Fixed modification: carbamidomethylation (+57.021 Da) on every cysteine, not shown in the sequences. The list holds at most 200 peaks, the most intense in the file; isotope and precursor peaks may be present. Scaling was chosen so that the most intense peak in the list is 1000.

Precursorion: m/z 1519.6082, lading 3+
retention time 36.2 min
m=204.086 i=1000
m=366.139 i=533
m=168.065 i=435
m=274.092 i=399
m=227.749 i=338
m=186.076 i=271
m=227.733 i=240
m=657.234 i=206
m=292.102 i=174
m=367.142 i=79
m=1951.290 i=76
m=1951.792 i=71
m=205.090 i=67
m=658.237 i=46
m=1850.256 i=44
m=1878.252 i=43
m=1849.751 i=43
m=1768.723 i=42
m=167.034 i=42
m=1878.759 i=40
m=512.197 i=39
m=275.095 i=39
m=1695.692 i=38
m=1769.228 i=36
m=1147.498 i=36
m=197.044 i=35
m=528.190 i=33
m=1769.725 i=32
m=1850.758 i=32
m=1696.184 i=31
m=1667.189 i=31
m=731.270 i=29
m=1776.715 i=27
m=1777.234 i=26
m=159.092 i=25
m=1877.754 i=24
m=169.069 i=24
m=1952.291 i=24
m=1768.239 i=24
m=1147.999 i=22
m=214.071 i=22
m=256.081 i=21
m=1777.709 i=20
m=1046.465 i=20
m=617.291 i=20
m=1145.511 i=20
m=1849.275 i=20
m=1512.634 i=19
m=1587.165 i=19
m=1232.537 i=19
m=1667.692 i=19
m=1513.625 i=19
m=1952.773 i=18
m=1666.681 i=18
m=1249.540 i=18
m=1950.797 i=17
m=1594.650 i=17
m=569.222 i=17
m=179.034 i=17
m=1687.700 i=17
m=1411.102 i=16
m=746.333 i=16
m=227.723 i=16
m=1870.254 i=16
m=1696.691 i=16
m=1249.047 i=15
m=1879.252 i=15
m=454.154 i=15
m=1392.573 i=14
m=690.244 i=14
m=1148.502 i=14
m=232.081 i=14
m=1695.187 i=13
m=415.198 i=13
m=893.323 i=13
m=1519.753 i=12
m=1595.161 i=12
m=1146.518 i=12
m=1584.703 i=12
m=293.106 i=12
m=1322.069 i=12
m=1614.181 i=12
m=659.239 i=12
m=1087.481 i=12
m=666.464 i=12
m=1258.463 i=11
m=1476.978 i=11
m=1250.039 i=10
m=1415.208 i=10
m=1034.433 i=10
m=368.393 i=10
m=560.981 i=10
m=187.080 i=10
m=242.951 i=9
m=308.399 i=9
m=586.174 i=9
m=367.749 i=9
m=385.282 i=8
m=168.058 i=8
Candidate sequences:
* LDWLGN[Glycan:HexNAc6Hex5Fuc1NeuAc1]CSGLNDESYGYK - 0.90
Modified residues: an N-glycan of composition HexNAc6Hex5Fuc1NeuAc1 on N6 | Elemental formula: C186H286N30O99S | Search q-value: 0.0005 | Observed mass: 4555.803 Da
Matched peaks: W immonium = 159.092; oxonium HexNAc-2H2O = 168.065; oxonium HexNAc-2H2O isotope = 169.069; oxonium HexNAc-H2O = 186.076; oxonium HexNAc-H2O isotope = 187.080; oxonium HexNAc = 204.086; oxonium HexNAc isotope = 205.090; oxonium NeuAc-H2O = 274.092; oxonium NeuAc-H2O isotope = 275.095; oxonium NeuAc = 292.102; oxonium NeuAc isotope = 293.106; oxonium HexHexNAc = 366.139; oxonium HexHexNAc isotope = 367.142; b3 = 415.198; oxonium HexHexNAcFuc = 512.197; oxonium Hex2HexNAc = 528.190; y5 = 617.291; oxonium HexHexNAcNeuAc = 657.234; oxonium HexHexNAcNeuAc isotope = 658.237; oxonium HexHexNAcNeuAc 2nd isotope = 659.239; y6 = 746.333; y10 = 1145.511; y10 isotope = 1146.518; Y1++ = 1147.498; Y1++ isotope = 1147.999; Y1++ 2nd isotope = 1148.502; y11 = 1232.537; Y2++ = 1249.047; Y2++ isotope = 1249.540; Y2++ 2nd isotope = 1250.039; Y2+Fuc++ = 1322.069; y12 = 1392.573; Y4++ = 1411.102

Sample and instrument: The sample was digested using trypsin. The spectra were recorded with HCD fragmentation.